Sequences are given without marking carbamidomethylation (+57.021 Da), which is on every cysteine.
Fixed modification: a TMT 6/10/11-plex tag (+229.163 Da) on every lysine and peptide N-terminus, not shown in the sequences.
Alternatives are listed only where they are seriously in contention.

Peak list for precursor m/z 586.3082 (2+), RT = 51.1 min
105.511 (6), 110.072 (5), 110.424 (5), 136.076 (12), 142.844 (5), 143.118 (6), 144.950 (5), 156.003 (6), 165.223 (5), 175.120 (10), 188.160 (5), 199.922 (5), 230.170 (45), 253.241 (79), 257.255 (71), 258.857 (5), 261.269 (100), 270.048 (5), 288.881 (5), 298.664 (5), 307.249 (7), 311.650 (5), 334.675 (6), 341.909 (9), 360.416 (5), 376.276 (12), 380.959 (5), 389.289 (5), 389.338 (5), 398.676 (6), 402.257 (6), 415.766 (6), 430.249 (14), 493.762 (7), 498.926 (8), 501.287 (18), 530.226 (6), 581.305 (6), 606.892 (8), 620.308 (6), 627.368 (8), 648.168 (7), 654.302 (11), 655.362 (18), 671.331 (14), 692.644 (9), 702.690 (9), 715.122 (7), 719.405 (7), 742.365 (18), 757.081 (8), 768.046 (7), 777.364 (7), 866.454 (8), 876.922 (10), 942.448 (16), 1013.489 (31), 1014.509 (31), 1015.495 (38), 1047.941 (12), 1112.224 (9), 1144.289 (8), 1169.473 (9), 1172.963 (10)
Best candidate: AEAPGPNMR
ID confidence: probable
Competing matches: n/a
Modified residues: only the fixed ones; Chemical formula: C46[13C]4H83N14[15N]O15S; Monoisotopic mass: 1170.6018 Da; Mass error: +0.0 ppm; Bond coverage: 5 of 8; From protein: LIM domain-binding protein 3 (MGAL_10B019870, A0A8B6FH76); Protein positions: 419-427; Organism: Mytilus galloprovincialis; Measured neutral mass: 1170.602 Da; Order not fixed by the main ion series: A1-E2, P4-G5, P6-N7
Fragment ions:
175.120 y1
230.170 whole tag
402.257 a2
430.249 b2
501.287 b3
627.368 a5
654.302 y6-NH3
655.362 b5
671.331 y6
742.365 y7
866.454 b7

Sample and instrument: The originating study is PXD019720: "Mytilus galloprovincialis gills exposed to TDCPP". Species sampled: Mytilus galloprovincialis. Sample conditions: run type: fraction series; material: gills; mixed conditions: control, solvent control (acetone) and TDCPP 10 µg/L at 7 and 28 days; extract: high pH reversed-phase peptide fraction; fraction: fraction 2. Enzyme: trypsin. The instrument used was LTQ Orbitrap Elite.